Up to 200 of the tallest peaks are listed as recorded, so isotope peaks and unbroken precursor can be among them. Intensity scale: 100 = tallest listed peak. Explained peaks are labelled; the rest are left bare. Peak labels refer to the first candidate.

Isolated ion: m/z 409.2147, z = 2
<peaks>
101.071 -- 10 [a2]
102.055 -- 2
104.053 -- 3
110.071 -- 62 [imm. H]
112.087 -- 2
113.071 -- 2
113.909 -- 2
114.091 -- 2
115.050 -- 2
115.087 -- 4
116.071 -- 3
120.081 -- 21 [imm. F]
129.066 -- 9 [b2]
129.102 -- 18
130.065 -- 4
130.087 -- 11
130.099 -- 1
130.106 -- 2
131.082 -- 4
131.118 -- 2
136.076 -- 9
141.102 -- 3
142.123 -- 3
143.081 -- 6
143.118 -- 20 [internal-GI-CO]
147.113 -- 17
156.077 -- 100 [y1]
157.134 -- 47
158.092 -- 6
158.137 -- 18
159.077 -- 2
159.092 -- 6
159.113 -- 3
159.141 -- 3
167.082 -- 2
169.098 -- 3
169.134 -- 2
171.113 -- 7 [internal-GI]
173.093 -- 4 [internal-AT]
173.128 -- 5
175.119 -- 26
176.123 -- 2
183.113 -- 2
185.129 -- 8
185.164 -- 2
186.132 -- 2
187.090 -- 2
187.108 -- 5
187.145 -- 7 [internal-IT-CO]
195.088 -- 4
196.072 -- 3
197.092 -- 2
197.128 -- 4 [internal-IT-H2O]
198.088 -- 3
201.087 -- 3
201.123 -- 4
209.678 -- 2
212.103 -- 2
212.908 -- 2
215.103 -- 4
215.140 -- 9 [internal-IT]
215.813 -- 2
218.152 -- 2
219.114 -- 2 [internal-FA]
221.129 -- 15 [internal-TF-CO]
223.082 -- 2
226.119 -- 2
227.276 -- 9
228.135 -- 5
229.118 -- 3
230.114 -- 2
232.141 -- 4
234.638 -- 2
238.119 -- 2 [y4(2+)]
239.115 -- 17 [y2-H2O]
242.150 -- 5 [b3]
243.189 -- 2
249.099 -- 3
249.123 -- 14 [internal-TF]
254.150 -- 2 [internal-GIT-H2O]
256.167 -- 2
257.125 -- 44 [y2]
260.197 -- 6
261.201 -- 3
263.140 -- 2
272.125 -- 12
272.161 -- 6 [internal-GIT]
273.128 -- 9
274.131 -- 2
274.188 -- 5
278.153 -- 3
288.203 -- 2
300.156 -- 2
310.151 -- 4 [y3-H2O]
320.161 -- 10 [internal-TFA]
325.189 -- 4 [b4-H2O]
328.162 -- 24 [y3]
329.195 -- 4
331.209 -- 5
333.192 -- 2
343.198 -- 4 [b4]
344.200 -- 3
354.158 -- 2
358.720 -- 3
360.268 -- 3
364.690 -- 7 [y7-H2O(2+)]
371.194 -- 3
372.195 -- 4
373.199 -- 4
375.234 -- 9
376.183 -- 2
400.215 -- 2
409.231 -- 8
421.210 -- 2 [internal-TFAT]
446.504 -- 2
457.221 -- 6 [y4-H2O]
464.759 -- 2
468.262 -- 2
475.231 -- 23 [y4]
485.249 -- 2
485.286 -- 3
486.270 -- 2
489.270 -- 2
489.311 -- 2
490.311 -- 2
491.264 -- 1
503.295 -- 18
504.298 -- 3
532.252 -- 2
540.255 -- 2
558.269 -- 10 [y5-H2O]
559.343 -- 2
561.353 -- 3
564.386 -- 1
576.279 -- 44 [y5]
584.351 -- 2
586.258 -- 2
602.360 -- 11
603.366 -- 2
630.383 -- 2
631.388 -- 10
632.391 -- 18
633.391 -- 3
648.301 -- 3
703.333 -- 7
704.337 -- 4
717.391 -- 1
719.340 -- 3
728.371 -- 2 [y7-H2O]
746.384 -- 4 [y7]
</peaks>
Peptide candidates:
1) AGITFATH (99%)
Mods: none | Formula: C37H56N10O11 | Share of listed intensity explained: 49% | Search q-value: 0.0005 | Neutral mass: 816.415 Da | Residues the ladder does not order: none

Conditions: The proteins had been digested by trypsin. Fragmentation method: HCD.